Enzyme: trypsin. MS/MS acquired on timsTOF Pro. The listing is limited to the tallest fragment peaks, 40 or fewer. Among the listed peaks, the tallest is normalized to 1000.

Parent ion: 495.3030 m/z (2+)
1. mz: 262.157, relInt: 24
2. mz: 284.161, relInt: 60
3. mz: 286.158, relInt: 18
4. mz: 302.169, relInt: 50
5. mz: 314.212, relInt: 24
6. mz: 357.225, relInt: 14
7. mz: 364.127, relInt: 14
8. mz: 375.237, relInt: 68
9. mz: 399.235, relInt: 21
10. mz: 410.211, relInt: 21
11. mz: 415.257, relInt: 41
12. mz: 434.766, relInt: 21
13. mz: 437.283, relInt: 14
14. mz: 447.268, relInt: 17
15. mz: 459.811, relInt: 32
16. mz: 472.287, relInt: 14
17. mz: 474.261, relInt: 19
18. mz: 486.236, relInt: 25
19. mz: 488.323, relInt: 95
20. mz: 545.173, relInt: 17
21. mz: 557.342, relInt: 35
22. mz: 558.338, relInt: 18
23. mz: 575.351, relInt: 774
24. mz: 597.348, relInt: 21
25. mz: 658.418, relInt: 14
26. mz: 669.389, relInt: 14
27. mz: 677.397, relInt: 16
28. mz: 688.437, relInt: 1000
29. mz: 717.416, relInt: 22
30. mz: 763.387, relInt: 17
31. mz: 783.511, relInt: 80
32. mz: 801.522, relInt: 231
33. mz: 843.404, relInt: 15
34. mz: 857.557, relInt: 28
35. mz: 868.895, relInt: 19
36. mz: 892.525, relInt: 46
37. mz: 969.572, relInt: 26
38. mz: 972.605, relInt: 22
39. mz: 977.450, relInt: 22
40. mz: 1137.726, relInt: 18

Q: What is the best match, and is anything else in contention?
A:
* STILSLISR | 99%

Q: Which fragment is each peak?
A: 375.237 y3 | 488.323 y4 | 575.351 y5 | 688.437 y6 | 801.522 y7 | 302.169 b3 | 415.257 b4 | 357.225 y3-H2O | 557.342 y5-H2O | 783.511 y7-H2O | 284.161 b3-H2O

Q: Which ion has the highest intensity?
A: Peak at m/z 688.437, assigned y6: the last 6 residues (LSLISR), charge 1+.